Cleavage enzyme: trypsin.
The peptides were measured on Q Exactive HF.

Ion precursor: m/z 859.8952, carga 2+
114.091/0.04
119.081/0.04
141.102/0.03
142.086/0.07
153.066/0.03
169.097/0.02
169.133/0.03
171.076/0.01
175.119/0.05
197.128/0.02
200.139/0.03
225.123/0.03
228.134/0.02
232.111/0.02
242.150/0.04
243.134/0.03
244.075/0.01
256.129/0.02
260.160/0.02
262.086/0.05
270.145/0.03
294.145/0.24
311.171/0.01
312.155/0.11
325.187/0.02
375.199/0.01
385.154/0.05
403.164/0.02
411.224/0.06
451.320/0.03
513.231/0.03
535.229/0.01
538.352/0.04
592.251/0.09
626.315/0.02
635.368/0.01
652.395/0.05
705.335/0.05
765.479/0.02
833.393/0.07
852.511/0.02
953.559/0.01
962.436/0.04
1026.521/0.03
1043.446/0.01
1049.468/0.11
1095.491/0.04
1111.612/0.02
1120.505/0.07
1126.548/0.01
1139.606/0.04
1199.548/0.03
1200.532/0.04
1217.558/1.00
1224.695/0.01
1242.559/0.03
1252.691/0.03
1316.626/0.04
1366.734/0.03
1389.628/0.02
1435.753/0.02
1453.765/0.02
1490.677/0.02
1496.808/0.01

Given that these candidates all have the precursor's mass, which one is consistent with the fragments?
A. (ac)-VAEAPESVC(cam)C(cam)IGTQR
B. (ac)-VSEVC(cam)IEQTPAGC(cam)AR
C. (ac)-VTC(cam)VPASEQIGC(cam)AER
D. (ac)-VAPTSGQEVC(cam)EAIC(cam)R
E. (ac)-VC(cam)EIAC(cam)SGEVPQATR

Candidate C: (ac)-VTC(cam)VPASEQIGC(cam)AER. Matched fragment ions of the b and y series: 2 for A, 3 for B, 14 for C, 4 for D and 2 for E.

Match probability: 0.99
Peak assignments:
- y1 +R, 175.119
- y3 +AE, 375.199
- y4 +C(cam), 535.229
- y5 +G, 592.251
- y6 +I, 705.335
- y7 +Q, 833.393
- y8 +E, 962.436
- y9 +S, 1049.468
- y10 +A, 1120.505
- y11 +P, 1217.558
- y12 +V, 1316.626
- b1 +(ac)-V, 142.086
- b2 +T, 243.134
- b3 +C(cam), 403.164
- y11-H2O, 1199.548
- y11-NH3, 1200.532
- b2-H2O, 225.123
- b3-H2O, 385.154
- a1, 114.091
- PA-CO internal, 141.102
- PA internal, 169.097
- VP-CO internal, 169.133
- VP internal, 197.128
- QI internal, 242.150
- TC(cam)-H2O internal, 244.075
- PAS internal, 256.129
- TC(cam) internal, 262.086
- PASEQ internal, 513.231
- PASEQI internal, 626.315